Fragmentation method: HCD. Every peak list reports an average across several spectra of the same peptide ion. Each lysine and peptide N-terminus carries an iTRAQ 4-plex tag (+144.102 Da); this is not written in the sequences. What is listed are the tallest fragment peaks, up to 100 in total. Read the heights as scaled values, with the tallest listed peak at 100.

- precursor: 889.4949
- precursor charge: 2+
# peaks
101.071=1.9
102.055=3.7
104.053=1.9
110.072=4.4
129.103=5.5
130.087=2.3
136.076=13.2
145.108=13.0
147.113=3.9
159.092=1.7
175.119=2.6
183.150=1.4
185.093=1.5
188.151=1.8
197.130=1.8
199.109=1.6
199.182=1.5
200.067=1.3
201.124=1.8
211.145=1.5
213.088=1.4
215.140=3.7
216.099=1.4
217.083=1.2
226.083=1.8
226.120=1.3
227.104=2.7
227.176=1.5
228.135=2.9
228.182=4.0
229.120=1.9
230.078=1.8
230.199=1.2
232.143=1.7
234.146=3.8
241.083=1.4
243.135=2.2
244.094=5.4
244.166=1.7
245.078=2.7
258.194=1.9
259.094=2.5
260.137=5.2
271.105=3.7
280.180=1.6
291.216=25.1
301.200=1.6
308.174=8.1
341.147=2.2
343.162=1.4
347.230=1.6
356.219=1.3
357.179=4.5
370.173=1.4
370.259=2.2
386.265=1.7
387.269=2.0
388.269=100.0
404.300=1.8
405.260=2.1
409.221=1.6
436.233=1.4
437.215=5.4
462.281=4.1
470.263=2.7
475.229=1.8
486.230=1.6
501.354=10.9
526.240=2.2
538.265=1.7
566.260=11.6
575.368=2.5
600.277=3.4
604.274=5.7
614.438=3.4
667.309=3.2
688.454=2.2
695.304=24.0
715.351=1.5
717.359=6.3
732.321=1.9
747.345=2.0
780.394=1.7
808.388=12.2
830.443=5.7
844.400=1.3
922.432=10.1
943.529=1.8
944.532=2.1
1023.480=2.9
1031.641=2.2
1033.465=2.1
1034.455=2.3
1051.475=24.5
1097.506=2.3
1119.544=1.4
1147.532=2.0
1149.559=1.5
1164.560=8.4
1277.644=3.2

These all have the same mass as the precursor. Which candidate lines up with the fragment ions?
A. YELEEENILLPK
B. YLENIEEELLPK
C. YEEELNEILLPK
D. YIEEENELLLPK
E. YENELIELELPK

The answer is C, YEEELNEILLPK. The matched b and y ions number 10 for A, 7 for B, 13 for C, 10 for D and 6 for E.

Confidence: confident, 99%
Identified fragments:
ion	m/z
immonium E	102.06
immonium Y	136.08
intact tag	145.11
int(LP-CO)	183.15
int(IL-CO)	199.18
int(LP)	211.15
int(EL-CO)	215.14
int(NE-CO)	216.10
int(NE-H2O)	226.08
int(IL)	227.18
int(LN)	228.14
int(EE-H2O)	241.08
int(EL)	243.14
int(NE)	244.09
int(EE)	259.09
a1	280.18
y1	291.22
b1	308.17
int(EIL)	356.22
int(ELN)	357.18
y2-H2O	370.26
y2	388.27
a2	409.22
b2	437.22
int(LNEI)	470.26
y3	501.35
a3	538.27
b3	566.26
y4	614.44
a4	667.31
b4	695.30
a5	780.39
b5	808.39
b6	922.43
a7	1023.48
b7-H2O	1033.47
b7-NH3	1034.46
b7	1051.48
b8-NH3	1147.53
b8	1164.56
b9	1277.64